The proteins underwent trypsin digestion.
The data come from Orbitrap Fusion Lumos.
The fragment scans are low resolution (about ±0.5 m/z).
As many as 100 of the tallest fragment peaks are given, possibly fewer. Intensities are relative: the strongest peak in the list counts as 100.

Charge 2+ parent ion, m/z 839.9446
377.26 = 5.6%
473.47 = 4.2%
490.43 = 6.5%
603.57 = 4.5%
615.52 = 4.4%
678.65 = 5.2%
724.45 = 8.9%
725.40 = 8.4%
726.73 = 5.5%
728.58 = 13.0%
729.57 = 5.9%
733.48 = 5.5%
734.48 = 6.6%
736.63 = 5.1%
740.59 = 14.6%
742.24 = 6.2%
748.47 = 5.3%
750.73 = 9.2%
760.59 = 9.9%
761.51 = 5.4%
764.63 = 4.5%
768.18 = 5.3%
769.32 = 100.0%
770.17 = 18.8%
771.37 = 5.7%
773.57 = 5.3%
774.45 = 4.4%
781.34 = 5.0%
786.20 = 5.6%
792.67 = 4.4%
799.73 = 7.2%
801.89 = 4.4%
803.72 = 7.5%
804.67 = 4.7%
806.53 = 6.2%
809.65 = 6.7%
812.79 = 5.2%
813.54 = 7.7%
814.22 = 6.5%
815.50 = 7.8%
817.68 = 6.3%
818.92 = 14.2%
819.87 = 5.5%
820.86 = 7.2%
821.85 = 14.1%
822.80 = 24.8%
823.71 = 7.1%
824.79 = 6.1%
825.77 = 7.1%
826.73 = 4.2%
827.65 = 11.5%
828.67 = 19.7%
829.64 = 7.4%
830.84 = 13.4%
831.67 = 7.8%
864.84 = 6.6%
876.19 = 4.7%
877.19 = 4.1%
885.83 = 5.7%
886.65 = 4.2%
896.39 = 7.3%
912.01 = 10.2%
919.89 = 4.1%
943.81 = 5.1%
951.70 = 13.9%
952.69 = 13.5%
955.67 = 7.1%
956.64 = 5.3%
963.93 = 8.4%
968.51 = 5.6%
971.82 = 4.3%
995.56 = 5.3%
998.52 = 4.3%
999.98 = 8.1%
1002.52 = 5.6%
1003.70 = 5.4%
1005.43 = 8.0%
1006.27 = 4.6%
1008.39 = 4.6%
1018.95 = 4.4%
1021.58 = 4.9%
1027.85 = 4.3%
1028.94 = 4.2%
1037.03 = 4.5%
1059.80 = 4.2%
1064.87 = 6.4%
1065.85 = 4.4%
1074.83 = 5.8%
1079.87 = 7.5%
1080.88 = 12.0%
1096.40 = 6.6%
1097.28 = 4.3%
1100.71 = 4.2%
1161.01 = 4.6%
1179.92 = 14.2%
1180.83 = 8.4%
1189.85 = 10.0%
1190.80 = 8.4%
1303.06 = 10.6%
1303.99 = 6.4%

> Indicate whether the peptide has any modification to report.
Negative.

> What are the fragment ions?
{"y4": 490.43, "y5 +I": 603.57, "y6 +F": 750.73, "y7 +N": 864.84, "y8 +S": 951.70, "y9 +I": 1064.87, "y10 +D": 1179.92, "y13^2 +PFL": 769.32, "b6": 615.52, "b7 +I": 728.58, "b11": 1189.85, "b12 +I": 1303.06, "y4-NH3": 473.47, "b10-NH3": 1059.80, "b7 iso1": 729.57, "y9 iso1": 1065.85, "y10 iso1": 1180.83, "b11 iso1": 1190.80, "b12 iso1": 1303.99}

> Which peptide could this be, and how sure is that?
1. AAPFLDISNFIISDR, probability 99%